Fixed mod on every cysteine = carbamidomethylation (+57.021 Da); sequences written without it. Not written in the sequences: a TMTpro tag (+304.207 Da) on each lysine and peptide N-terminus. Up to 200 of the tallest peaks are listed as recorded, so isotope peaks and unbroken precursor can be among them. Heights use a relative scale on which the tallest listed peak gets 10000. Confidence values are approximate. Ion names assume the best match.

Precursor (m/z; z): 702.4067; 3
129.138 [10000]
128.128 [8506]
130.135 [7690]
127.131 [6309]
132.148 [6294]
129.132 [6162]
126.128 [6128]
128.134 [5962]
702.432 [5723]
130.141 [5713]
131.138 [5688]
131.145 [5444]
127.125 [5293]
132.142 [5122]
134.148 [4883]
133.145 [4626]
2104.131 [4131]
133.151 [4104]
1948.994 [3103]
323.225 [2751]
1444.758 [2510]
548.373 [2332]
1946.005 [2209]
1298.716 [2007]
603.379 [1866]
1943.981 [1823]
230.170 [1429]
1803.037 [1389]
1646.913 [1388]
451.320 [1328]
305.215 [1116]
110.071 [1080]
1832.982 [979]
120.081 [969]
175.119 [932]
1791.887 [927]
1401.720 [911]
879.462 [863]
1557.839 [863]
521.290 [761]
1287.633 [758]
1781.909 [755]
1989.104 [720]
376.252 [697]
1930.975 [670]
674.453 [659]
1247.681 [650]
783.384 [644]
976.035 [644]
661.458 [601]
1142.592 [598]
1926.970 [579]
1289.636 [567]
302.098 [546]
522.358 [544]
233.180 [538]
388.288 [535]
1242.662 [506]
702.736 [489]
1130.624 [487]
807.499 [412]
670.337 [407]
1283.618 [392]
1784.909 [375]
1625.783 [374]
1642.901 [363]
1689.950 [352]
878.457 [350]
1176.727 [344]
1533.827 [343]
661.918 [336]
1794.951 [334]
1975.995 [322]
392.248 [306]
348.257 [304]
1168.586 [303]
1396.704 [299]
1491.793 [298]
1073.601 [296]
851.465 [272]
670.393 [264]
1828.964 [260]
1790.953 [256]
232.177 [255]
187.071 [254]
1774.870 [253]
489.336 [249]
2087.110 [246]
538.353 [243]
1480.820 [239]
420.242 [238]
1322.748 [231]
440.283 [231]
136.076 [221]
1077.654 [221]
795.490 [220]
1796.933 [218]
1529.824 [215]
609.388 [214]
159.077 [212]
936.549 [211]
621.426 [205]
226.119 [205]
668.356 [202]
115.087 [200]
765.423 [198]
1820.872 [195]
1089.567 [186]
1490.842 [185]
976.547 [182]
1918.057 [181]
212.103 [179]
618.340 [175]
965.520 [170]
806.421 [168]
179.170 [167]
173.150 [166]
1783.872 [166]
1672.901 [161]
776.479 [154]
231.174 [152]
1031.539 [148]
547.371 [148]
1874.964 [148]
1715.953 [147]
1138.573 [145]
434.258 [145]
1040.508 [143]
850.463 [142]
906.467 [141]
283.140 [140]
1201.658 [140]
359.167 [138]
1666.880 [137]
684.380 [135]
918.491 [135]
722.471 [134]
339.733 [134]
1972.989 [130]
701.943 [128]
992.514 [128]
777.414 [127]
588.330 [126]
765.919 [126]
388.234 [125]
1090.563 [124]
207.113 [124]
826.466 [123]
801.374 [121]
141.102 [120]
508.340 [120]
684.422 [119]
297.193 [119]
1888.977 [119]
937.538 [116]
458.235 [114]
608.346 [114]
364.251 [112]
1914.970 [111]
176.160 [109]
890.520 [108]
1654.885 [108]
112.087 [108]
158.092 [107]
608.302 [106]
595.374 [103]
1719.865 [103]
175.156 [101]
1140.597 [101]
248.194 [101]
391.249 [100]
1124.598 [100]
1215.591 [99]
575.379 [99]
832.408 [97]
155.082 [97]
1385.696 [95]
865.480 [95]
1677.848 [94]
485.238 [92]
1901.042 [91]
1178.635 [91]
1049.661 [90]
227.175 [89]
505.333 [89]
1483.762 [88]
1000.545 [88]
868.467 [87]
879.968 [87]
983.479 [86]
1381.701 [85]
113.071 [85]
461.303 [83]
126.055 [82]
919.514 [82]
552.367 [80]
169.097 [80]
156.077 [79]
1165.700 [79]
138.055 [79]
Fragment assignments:
126.13 reporter ion
127.13 reporter ion
127.13 reporter ion
128.13 reporter ion
128.13 reporter ion
129.13 reporter ion
129.14 reporter ion
130.14 reporter ion
130.14 reporter ion
131.14 reporter ion
131.15 reporter ion
132.14 reporter ion
132.15 reporter ion
133.15 reporter ion
133.15 reporter ion
134.15 reporter ion
136.08 imm. Y
305.22 intact tag
348.26 a1
376.25 b1
451.32 y1
548.37 y2
608.35 b5++
661.46 y3
661.92 y6++
668.36 b3
776.48 y4
783.38 b4
865.48 y9++
890.52 y5
1444.76 b7
1557.84 b8
1654.89 b9
Leading candidate: AYEDKNDIPK
ID confidence: 99%
Bond coverage: 8 of 9
Protein match: Lactoylglutathione lyase (Glo1, Q6P7Q4)
Residues: 74-83
Neutral mass: 2104.198 Da
Stretches of unproven order: Y2-E3

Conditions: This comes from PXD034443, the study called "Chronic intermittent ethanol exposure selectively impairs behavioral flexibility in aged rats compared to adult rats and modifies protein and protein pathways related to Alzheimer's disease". Sampled organism(s): Rattus norvegicus. Recorded for this sample: material: hippocampus; time: young adult (8 weeks old at start); tmt mix: ethanol gavage and water gavage rats; fraction: 1. Digestion was done with trypsin. Note that the instrument was Q Exactive HF.